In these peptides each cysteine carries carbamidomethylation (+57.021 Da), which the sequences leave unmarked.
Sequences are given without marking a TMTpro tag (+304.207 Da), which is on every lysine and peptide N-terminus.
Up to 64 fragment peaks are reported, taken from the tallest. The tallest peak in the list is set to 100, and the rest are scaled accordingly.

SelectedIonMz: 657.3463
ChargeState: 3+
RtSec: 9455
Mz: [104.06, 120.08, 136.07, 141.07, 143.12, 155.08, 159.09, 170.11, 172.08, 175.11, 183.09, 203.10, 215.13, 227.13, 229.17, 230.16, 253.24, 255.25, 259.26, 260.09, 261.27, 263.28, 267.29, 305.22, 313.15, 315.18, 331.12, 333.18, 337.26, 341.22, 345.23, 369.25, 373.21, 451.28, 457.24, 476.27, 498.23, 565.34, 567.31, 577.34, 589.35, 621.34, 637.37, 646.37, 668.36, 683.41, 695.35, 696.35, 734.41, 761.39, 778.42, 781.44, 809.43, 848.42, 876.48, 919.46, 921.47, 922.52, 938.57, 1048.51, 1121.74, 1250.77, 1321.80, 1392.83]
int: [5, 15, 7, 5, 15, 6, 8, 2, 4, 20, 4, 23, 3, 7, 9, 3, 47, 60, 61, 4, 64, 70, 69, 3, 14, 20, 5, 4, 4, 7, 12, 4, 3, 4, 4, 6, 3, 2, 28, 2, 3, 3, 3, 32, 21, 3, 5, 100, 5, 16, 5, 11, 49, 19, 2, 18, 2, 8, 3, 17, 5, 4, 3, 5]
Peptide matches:
#1 FDEILEASDGIMVAR (0.99)
Mods: only the fixed ones
Theoretical neutral mass: 1969.0151 Da
Precursor error: +1.0 ppm
Backbone bonds with an ion: 10 of 14
Order not fixed by the main ion series: F1-D2, I11-M12, V13-R15
Fragment assignments: 696.35 (b3), 809.43 (b4), 646.37 (y6), 567.31 (b2), 668.36 (a3), 315.18 (y6-NH3++), 848.42 (y8), 919.46 (y9), 1048.51 (y10), 761.39 (y7), 120.08 (imm F), 345.23 (y3), 781.44 (a4), 922.52 (b5), 331.12 (internal ASDG), 260.09 (internal SDG), 589.35 (y5)

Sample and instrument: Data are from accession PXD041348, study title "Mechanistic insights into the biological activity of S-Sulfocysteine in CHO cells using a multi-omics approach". Material from Cricetulus griseus was analysed. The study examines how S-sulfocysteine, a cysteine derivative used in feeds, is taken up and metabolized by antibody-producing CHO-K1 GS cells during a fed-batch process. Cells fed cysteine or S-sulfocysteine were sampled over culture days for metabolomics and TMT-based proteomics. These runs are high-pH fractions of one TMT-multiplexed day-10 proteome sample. Conditions of this sample: run type: fraction series; strain: CHO-K1 GS; material: cells; extract: tryptic peptides, high pH reversed-phase fraction; fraction: fraction 3. Proteolytic enzyme: trypsin. For these measurements the instrument was timsTOF Pro.